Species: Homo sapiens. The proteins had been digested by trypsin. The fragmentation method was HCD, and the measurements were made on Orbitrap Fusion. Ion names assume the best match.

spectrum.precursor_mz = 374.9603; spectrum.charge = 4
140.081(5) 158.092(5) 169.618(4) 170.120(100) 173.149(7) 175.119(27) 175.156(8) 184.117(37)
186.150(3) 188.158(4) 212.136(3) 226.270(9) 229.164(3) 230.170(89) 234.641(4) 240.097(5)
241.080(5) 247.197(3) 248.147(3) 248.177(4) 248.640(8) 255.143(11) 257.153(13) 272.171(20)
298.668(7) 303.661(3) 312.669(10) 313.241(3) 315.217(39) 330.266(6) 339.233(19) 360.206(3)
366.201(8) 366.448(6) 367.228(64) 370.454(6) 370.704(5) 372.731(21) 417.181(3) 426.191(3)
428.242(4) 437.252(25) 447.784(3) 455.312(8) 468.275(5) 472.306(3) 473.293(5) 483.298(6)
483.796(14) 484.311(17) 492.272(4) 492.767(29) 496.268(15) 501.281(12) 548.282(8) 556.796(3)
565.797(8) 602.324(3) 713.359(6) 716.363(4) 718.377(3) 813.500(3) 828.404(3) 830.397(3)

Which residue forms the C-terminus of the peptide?
R, arginine.

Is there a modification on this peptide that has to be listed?
Yes, report a TMT 6/10/11-plex tag on the N-terminus and a TMT 6/10/11-plex tag on K6.

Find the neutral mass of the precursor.
Multiplying (m/z − 1.00728) by 4 gives a neutral mass of 1495.812 Da.

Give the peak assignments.
* 230.170 = whole tag
* 367.228 = b1+
* 315.217 = y3++
* 184.117 = b1++
* 492.767 = y6-NH3++
* 175.119 = y1+
* 437.252 = y5++
* 372.731 = y4++
* 272.171 = y2+
* 339.233 = a1+
* 496.268 = b2+
* 501.281 = y6++
* 255.143 = y2-NH3+
* 312.669 = b3++
* 565.797 = y7++
* 248.640 = b2++
* 370.454 = parent-H2O++++
* 370.704 = parent-NH3++++
* 473.293 = DK[TMT6plex] internal
* 468.275 = a2+
* 158.092 = y1-NH3+
* 492.272 = y6-H2O++
* 303.661 = b3-H2O++
* 426.191 = b5-NH3++
* 556.796 = y7-H2O++

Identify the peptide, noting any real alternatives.
[TMT6plex]-HEQEDK[TMT6plex]PR [0.99]

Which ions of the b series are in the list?
b1, b2 and b3.

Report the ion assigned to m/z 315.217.
mz=315.217; ion=y3++; description=the last 3 residues (KPR), charge 2+

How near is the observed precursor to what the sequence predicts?
Compared with the calculated m/z (374.9610), the error amounts to -1.9 ppm.

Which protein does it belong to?
Nuclear speckle splicing regulatory protein 1 (NSRP1, Q9H0G5), residues 359 to 366.